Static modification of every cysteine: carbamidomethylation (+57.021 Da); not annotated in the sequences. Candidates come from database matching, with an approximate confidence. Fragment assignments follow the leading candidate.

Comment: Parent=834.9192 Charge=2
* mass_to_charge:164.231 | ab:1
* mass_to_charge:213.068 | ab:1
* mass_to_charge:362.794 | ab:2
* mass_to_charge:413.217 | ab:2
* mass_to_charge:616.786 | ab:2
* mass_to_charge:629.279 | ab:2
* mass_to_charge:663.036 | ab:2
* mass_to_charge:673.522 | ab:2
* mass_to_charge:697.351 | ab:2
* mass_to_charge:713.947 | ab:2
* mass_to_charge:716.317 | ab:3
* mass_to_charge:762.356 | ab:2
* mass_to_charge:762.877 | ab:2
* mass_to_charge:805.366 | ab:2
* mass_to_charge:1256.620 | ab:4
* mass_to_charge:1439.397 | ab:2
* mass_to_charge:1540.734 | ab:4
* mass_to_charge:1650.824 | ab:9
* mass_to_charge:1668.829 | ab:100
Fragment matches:
413.217	y(3)
629.279	y(5)
697.351	b(14)²⁺
716.317	y(6)
1256.620	b(13)
1668.829	parent
First choice: RAQPVSAGSVSSEHEK
Est. probability: 0.90
Mods: none
Elemental formula: C68H113N23O26
Calculated mass: 1667.8227 Da
Matched intensity: 77%
Bond coverage: 4 of 15
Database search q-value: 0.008
Measured neutral mass: 1667.824 Da
Residues the ladder does not order: R1-V10, S12-E13, E15-K16

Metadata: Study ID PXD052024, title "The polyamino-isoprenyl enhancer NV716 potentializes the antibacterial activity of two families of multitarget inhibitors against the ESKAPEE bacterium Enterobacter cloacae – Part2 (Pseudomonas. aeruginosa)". Sample: Pseudomonas aeruginosa BWHPSA046. Recorded for this sample: strain: PAO1; material: total cell lysate; extract: streptavidin enrichment of desthiobiotin-clicked proteins. Protease used: trypsin. MS used: Q Exactive Plus. Charge deconvolution was applied to those fragments whose charge was readable.